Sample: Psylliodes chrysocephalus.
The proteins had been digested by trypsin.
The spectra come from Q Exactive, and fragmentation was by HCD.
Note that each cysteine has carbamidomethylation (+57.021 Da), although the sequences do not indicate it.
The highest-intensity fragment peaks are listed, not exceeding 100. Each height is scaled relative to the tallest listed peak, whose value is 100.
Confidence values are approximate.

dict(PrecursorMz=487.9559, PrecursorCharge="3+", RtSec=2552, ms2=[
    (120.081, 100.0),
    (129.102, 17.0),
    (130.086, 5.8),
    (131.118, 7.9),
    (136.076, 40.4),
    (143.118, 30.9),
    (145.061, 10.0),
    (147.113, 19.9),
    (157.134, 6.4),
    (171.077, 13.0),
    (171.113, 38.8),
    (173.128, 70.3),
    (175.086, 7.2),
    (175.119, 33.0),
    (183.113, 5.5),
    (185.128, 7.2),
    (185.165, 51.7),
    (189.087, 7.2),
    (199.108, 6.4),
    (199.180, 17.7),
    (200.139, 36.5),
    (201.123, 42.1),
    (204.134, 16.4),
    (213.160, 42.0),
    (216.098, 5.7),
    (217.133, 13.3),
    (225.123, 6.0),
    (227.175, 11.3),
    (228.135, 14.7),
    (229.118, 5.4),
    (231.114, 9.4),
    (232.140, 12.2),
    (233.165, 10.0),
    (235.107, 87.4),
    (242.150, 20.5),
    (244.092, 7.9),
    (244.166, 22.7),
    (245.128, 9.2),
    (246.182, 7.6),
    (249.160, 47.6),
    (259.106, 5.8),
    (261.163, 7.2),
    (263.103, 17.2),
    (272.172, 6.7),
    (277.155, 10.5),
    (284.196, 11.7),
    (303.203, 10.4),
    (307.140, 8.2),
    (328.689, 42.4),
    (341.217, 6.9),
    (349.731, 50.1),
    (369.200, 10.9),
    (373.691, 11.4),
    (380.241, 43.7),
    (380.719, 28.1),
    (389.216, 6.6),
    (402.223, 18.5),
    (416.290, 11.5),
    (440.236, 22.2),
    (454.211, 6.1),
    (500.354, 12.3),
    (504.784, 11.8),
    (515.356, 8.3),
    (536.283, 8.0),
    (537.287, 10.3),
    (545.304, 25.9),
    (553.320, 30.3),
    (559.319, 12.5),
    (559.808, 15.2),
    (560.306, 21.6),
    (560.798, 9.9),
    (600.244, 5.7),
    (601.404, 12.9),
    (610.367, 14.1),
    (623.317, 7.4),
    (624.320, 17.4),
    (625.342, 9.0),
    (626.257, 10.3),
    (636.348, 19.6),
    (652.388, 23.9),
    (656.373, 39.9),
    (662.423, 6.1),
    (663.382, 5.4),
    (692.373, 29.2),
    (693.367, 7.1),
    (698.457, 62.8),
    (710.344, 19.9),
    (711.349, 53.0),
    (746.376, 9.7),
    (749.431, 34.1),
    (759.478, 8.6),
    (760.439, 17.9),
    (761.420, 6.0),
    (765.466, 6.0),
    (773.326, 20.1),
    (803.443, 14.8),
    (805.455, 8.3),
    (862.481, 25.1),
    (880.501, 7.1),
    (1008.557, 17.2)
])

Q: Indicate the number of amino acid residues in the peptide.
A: 14 amino acid residues.

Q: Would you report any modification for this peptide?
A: No, none.

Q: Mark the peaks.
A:
m/z 175.119: y1+ +R
m/z 232.140: y2+ +G
m/z 369.200: y3+ +H
m/z 440.236: y4+ +A
m/z 553.320: y5+ +L
m/z 652.388: y6+ +V
m/z 765.466: y7+ +I
m/z 880.501: y8+ +D
m/z 1008.557: y10+ +GA
m/z 504.784: y10++
m/z 213.160: b2+ +VL
m/z 862.481: y8-H2O+
m/z 559.808: y11-H2O++
m/z 185.165: a2+

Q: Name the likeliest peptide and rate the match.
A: VLLQGADIVLAHGR [confident, 99%]

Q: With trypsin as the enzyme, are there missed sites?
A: The peptide contains none.

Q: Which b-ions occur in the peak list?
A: b2.

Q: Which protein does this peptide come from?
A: ATP-binding cassette sub-family F member 3 (PSYICH_LOCUS12089, A0A9P0GGI9), residues 191 to 204.